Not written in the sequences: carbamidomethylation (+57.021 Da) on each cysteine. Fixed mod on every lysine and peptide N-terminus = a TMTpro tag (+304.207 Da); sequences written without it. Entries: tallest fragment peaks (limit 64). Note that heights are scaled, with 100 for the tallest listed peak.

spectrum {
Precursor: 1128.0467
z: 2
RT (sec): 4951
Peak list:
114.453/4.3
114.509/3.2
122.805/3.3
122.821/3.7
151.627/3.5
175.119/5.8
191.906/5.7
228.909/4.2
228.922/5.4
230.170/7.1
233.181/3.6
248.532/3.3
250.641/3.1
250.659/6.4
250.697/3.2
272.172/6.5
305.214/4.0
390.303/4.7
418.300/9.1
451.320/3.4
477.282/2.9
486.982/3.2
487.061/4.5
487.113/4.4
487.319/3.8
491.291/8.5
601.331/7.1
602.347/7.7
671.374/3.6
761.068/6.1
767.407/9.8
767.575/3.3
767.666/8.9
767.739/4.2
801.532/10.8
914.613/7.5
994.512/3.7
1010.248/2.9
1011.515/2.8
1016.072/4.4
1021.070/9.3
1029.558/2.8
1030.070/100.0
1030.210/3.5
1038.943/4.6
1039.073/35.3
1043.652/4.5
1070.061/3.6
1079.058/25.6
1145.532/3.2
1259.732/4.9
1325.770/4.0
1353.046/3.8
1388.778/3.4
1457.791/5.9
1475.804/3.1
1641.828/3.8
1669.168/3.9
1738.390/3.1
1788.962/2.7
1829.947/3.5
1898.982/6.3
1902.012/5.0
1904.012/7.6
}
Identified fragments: y1 +R at 175.119 | y2 +P at 272.172 | y4 +PK at 801.532 | y5 +L at 914.613 | y6 +E at 1043.652 | y8 +SE at 1259.732 | y9 +E at 1388.778 | b1 +I at 418.300 | y10-H3PO4 at 1457.791 | b2-H3PO4 at 487.319 | b3-H3PO4 at 602.347 | a1 at 390.303 | precursor-H3PO4^2+ at 1079.058 | cleaved tag at 305.214
Interpretation: IS[Phospho]DS[Phospho]ESEELPKPR
P(correct): 0.99
Mods: phosphorylation on S2 and phosphorylation on S4; Theoretical neutral mass: 2254.0781 Da; Precursor error: +0.4 ppm; Matched intensity: 23%; Bond coverage: 8 of 12; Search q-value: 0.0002; Protein match: Protein IWS1 homolog (Iws1, Q8C1D8); Precursor neutral mass: 2254.079 Da; Order not fixed by the main ion series: S2-S4, S6-E7, P10-K11

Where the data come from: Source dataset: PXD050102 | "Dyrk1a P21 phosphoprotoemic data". Biological source: Mus musculus. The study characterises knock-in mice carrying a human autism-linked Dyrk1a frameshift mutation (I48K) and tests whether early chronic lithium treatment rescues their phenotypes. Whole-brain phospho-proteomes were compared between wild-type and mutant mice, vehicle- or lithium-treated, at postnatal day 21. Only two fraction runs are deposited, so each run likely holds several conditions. Proteins were subjected to digestion with trypsin. The peptide ions were fragmented by HCD; the mass spectrometer was Orbitrap Fusion.